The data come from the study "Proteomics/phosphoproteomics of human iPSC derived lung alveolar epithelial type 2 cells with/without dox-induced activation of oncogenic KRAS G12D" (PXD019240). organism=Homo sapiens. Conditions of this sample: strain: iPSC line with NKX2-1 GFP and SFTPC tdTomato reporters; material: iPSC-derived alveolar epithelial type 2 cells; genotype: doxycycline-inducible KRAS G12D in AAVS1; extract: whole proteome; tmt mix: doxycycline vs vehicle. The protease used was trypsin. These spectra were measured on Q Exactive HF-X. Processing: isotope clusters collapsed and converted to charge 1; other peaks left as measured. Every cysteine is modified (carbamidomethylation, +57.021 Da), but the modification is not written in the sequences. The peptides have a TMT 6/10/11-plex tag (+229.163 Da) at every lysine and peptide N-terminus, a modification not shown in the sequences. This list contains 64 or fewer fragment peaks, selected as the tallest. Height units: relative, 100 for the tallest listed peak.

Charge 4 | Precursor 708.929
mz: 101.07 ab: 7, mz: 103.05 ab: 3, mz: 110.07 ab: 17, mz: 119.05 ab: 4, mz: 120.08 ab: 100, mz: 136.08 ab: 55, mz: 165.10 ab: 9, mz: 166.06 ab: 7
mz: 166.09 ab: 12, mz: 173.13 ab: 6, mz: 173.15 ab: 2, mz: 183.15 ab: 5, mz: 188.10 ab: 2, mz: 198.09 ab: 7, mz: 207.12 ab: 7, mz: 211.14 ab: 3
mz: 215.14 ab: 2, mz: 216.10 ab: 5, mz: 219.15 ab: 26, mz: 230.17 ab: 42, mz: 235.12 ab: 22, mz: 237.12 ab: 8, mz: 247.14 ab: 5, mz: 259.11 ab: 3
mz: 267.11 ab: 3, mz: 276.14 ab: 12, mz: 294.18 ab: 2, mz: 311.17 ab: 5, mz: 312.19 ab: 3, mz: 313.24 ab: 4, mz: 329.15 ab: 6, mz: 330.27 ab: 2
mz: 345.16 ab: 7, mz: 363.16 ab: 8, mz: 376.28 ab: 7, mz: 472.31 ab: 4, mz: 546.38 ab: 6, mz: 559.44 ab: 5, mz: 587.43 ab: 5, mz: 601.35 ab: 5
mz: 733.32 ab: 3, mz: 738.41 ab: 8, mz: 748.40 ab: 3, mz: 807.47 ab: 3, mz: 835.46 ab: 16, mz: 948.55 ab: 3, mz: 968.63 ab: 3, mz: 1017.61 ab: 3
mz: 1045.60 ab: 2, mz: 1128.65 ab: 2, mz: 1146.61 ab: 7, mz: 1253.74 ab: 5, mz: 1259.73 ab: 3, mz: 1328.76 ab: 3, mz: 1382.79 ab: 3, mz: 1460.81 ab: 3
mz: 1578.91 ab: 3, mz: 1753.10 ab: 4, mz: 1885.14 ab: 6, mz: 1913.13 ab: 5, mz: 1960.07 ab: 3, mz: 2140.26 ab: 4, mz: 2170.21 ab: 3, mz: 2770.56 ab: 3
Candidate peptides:
#1 KPAVNIKQGECLNFGIK: 90%
Theoretical neutral mass: 2831.6867 Da
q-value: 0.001
Observed mass: 2831.687 Da
Fragment annotation:
ion	m/z
Imm-F	120.08
whole tag	230.17
y1	376.28
Imm-Q	101.07
y3	546.38
a11	1885.14
b11	1913.13
b1	587.43
a1	559.44
b10	1753.10
b13	2140.26
b11-17^2+	948.55
b5	968.63